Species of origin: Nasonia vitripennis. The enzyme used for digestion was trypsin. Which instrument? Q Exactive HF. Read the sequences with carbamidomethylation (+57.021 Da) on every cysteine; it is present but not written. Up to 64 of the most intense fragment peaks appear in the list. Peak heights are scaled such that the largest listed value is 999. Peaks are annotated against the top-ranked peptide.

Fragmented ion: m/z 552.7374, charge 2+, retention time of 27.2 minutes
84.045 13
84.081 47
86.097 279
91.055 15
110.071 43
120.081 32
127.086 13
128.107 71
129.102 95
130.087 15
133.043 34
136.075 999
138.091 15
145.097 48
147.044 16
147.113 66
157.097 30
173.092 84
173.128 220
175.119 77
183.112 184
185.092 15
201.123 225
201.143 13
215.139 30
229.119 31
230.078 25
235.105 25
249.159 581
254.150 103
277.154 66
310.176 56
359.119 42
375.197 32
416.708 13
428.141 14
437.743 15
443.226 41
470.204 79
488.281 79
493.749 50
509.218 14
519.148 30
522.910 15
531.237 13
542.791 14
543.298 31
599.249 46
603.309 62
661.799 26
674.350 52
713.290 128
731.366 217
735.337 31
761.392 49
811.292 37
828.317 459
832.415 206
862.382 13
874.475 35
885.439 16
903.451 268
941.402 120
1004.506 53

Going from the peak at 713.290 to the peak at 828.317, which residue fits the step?
The residue matching the gap of 115.027 is aspartate (D), residue mass 115.027.

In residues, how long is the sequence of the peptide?
Peptide length = 8 residues.

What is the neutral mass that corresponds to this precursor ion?
In daltons, 1103.460, from (m/z − 1.00728) × 2.

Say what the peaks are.
136.08 imm(Y) | 249.16 a2 | 828.32 y6 | 86.10 imm(L/I) | 713.29 y5 | 941.40 y7 | 129.10 y1-H2O | 470.20 y3 | 147.11 y1 | 277.15 b2 | 310.18 y2 | 84.08 imm(K-NH3) | 599.25 y4 | 359.12 int. DNE | 811.29 y6-NH3 | 133.04 imm(C(cam)) | 229.12 int. LD | 519.15 int. DNEC | 230.08 int. DN | 130.09 y1-NH3 | 84.05 imm(E-H2O)

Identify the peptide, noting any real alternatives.
YLDNECYK
Assignment confidence: firm
Probable second peptide in the scan: VTATGADLAER [z=2] - 175.12 y1 | 201.12 b2 | 375.20 y3 | 488.28 y4 | 603.31 y5 | 674.35 y6 | 731.37 y7 | 832.42 y8 | 903.45 y9 | 1004.51 y10